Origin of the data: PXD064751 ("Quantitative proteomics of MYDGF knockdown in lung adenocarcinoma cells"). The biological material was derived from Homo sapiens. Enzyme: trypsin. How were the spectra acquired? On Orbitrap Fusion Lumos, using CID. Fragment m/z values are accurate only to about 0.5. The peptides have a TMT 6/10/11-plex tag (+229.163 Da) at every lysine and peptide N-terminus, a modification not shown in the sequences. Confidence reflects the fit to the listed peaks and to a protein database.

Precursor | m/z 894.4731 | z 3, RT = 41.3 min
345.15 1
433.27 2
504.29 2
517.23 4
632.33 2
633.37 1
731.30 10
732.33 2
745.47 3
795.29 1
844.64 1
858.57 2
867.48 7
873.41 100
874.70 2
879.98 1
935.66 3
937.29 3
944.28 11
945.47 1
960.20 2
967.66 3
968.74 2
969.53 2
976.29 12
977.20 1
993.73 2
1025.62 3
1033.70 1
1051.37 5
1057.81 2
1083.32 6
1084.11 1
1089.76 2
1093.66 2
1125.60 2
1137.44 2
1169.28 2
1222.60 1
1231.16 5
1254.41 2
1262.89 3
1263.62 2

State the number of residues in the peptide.
20 residues.

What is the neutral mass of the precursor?
Mass (neutral) 2680.397 Da, computed as (m/z − 1.00728) × 3.

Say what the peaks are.
* 745.47 = y5
* 976.29 = y15²⁺
* 1083.32 = y17²⁺
* 1169.28 = y19²⁺
* 517.23 = b3
* 731.30 = b5
* 1025.62 = b16²⁺
* 1089.76 = b17²⁺
* 874.70 = y13-H2O²⁺
* 732.33 = b5 M+1

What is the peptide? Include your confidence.
- DGDVDQGFREQLM(ox)TVLQAGK [near certain]

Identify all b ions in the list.
b3, b5, b16 and b17.

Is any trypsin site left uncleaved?
It contains 1, located after R9.

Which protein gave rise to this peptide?
Myb-binding protein 1A (MYBBP1A, Q9BQG0), residues 749 to 768.

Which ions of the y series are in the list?
y5, y15, y17 and y19.